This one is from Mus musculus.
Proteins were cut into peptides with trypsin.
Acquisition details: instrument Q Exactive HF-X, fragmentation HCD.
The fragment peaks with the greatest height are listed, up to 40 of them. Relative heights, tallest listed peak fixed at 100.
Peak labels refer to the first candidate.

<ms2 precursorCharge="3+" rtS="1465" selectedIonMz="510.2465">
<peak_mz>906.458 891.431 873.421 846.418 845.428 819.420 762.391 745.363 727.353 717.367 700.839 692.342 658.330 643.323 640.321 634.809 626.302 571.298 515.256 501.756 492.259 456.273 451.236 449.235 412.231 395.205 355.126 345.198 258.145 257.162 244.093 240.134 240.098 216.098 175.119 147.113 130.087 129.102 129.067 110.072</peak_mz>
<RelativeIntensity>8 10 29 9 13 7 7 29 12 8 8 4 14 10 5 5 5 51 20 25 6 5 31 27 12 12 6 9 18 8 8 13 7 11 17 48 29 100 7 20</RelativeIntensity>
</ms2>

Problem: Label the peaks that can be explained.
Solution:
175.119: y1 +R
345.198: y5 2+
451.236: y7 2+ +PD
643.323: y10 2+ +QQQ
700.839: y11 2+ +D
244.093: b2 +QD
634.809: y10-NH3 2+
355.126: b3-NH3
216.098: a2

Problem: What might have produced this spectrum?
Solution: QDQQQPDRPFNR
Estimated probability: 0.99
Probably mixed in: RLWDSSQK (2+, m/z 510.27): y1 147.113, y4 449.235, b3 456.273, b4 571.298, b5 658.330, b6 745.363, b7 873.421